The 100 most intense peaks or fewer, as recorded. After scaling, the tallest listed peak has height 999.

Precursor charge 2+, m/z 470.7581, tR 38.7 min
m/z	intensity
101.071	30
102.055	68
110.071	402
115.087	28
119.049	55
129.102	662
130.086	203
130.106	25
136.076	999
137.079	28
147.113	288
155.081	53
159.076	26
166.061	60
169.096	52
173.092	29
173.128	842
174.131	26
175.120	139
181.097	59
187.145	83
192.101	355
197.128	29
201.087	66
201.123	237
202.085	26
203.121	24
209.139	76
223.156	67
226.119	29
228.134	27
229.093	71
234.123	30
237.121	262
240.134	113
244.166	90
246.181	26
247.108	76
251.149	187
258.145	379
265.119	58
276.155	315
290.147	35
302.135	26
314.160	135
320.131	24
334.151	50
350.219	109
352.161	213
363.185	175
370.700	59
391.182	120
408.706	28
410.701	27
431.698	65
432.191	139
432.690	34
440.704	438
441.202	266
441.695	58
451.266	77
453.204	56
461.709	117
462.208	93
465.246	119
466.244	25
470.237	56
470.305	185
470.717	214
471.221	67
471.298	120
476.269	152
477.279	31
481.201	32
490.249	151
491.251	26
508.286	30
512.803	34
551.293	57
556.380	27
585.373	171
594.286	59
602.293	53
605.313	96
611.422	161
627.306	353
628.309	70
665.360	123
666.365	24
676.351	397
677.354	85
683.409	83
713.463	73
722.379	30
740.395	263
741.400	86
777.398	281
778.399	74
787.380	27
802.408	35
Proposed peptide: SIIHVDEK
How sure: 99%
PTMs: none | Error: -1.0 ppm | Bonds covered: 6 of 7 | Observed mass: 939.502 Da | Order not fixed by the main ion series: S1-I2
Annotated peaks: 173.128 (a(2)) | 129.102 (y(1)-H2O) | 110.071 (imm H) | 258.145 (y(2)-H2O) | 627.306 (y(5)) | 276.155 (y(2)) | 147.113 (y(1)) | 740.395 (y(6)) | 201.123 (b(2)) | 352.161 (int HVD) | 130.086 (y(1)-NH3) | 490.249 (y(4)) | 314.160 (y(5)++) | 665.360 (b(6)) | 391.182 (y(3)) | 465.246 (int IHVD) | 350.219 (int IHV) | 741.400 (y(6) isotope) | 451.266 (b(4)) | 628.309 (y(5) isotope) | 102.055 (imm E) | 370.700 (y(6)++) | 481.201 (int HVDE) | 722.379 (y(6)-H2O) | 491.251 (y(4) isotope) | 174.131 (a(2) isotope) | 130.106 (y(1)-H2O isotope) | 666.365 (b(6) isotope)

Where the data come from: Proteins were digested with trypsin. Instrument: Q Exactive.